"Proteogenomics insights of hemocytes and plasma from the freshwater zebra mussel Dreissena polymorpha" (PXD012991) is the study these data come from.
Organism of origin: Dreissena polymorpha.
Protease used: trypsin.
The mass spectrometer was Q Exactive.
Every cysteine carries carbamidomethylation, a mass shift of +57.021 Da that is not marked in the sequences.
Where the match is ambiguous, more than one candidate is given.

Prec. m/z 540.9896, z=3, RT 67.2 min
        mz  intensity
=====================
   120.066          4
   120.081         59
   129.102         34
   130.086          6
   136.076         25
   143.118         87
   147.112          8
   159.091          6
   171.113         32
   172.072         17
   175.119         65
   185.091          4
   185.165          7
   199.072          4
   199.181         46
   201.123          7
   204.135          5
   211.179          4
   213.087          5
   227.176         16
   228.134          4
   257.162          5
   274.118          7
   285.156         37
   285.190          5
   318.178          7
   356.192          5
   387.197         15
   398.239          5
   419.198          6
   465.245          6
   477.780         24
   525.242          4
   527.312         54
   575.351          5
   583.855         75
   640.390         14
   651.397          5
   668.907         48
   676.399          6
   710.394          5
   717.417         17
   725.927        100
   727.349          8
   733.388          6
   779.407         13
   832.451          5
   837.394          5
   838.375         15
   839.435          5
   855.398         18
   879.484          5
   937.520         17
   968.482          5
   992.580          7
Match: AVNGLLVVQALRPDR (99%)
PTMs: none; Molecular formula: C71H125N23O20; Precursor error: -0.1 ppm; Matched intensity: 62%; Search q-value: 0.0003
Matched peaks:
a2 143.118
b2 171.113
int. NG 172.072
y1 175.119
int. PD-CO 185.091
int. PD 213.087
int. VQ 228.134
a3 257.162
b3 285.156
y3 387.197
int. NGLL 398.239
y8(2+) 477.780
y9(2+) 527.312
y10(2+) 583.855
y11(2+) 640.390
y12(2+) 668.907
y6-NH3 710.394
y13-NH3(2+) 717.417
y13(2+) 725.927
y8-NH3 937.520
Further peaks fit a co-eluting peptide: LLQDFFNGK (2+), giving y1 147.112, y2 204.135, b2 227.176, y3 318.178, y4 465.245, y7 855.398, y8 968.482